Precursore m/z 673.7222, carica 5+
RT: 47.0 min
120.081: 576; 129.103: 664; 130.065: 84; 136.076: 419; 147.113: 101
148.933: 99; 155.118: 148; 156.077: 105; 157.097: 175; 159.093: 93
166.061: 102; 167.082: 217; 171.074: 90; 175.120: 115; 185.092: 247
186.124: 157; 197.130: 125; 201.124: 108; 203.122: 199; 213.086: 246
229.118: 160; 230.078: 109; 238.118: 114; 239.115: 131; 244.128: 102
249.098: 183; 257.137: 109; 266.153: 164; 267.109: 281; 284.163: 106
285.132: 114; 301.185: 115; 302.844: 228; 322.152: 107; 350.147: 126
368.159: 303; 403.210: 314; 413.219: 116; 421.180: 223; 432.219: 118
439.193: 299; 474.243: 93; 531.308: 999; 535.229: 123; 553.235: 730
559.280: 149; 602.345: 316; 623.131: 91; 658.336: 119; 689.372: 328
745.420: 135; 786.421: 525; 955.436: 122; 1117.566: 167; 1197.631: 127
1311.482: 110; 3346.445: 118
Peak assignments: 531.308 is y4 | 553.235 is b5 | 129.103 is y1-H2O | 120.081 is imm F | 786.421 is y7 | 689.372 is y6 | 602.345 is y5 | 368.159 is b3 | 439.193 is b4 | 267.109 is b2 | 185.092 is PS internal | 213.086 is PD internal | 421.180 is b4-H2O | 167.082 is PS-H2O internal | 249.098 is b2-H2O | 157.097 is PS-CO internal | 1117.566 is y20-NH3^2 | 266.153 is y4^2 | 186.124 is GK internal | 239.115 is a2 | 1197.631 is y11 | 350.147 is b3-H2O | 535.229 is b5-H2O | 230.078 is DN internal | 322.152 is HPS internal | 147.113 is y1
First choice: [Acetyl]-SHTANPDSFDNGKNQDFIHPSVQPSAPMRK, 0.90
Chemical formula: C144H218N44O48S
Calculated mass: 3363.5691 Da
Mass error: +1.6 ppm
Matched intensity: 64%
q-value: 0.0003
Observed mass: 3363.575 Da
Residues whose order the peaks leave open: S1-H2, P6-H19, P20-Q23, P27-R29

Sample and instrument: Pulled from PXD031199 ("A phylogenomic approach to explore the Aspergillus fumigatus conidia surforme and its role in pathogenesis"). Experimental condition: material: conidial surface peptides (trypsin shaving); medium: potato dextrose agar. The digest was prepared with trypsin. Instrument for these spectra: Q Exactive HF.